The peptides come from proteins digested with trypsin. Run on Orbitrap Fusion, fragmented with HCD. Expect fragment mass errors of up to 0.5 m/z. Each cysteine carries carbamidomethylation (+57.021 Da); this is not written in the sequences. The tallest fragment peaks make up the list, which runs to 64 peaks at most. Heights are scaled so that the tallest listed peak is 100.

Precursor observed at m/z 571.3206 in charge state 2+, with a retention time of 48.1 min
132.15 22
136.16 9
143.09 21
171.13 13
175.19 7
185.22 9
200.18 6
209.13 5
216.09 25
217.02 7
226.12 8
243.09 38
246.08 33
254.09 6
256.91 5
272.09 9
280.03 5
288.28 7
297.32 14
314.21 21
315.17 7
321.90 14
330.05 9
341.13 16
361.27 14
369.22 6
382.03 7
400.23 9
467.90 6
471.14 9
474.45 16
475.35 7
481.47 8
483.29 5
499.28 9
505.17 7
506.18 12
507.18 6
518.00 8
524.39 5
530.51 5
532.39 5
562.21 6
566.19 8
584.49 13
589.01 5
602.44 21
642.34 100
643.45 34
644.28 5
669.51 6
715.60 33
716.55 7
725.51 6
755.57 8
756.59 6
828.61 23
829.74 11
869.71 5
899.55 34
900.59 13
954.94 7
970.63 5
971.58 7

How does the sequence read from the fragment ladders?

The precursor sits at m/z 571.3206 with charge 2+, so the neutral mass is 1140.627 Da.

Start at 19.018 (water plus a proton) and follow the y series from the C-terminus:
y1 175.19: +156.17 = R
y2 246.08: +70.89 = A
y3 361.27: +115.19 = D
y4 474.45: +113.18 = L/I
y5 602.44: +127.99 = K/Q
y6 715.60: +113.16 = L/I
y7 828.61: +113.01 = L/I
y8 899.55: +70.94 = A
Last y -> MH+ (whole peptide): 242.08 = a gap that could be E + L/I, or K/Q + N

Beginning at a proton (1.007), read the b ions from the N-terminus:
b2 243.09: +242.08 = a gap that could be E + L/I, or K/Q + N
b3 314.21: +71.12 = A

These singly charged ions give only part of the sequence: <gap 242.08>ALL(K/Q)LDAR. Read L as L or I.

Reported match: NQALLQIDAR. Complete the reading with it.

Gap 242.08 -> NQ (242.102)
Whole peptide: calculated 1140.625 Da, measured 1140.627.

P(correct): 0.99
Peak identities: 175.19 (y1) | 226.12 (b2-NH3) | 243.09 (b2) | 246.08 (y2) | 297.32 (b3-NH3) | 314.21 (b3) | 361.27 (y3) | 474.45 (y4) | 584.49 (y5-H2O) | 602.44 (y5) | 715.60 (y6) | 716.55 (y6 13C) | 828.61 (y7) | 829.74 (y7 13C) | 899.55 (y8) | 900.59 (y8 13C)